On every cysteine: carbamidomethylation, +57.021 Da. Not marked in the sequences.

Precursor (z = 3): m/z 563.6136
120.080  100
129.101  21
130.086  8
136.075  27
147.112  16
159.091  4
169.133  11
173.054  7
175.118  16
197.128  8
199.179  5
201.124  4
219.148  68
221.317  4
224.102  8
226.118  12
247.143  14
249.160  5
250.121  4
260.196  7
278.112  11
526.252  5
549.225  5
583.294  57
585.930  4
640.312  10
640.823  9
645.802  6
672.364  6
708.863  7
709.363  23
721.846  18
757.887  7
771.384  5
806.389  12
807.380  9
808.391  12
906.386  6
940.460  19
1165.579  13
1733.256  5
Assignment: FVYNPQHDDELALK (99%)
Modifications: none
Mass error: -1.0 ppm
Backbone bonds with an ion: 7 of 13
Protein's organism: Caenorhabditis elegans
Peaks accounted for:
- y1+ +K, 147.112
- y2+ +L, 260.196
- y8+, 940.460
- y10+ +PQ, 1165.579
- y10++, 583.294
- y11++ +N, 640.312
- y12++ +Y, 721.846
- y13++ +V, 771.384
- b2+ +FV, 247.143
- y1-H2O+, 129.101
- y1-NH3+, 130.086
- y9-NH3++, 526.252
- a2+, 219.148
- internal PQ, 226.118
- internal YN, 278.112
- Imm-F, 120.080
- Imm-Y, 136.075

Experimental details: This one is from Caenorhabditis elegans. The sample: material: embryos; treatment: heat stress (26 °C); extract: GFP-Trap immunoprecipitation. Digestion enzyme: trypsin. MS2 spectra: HCD, acquired on Orbitrap Exploris 480.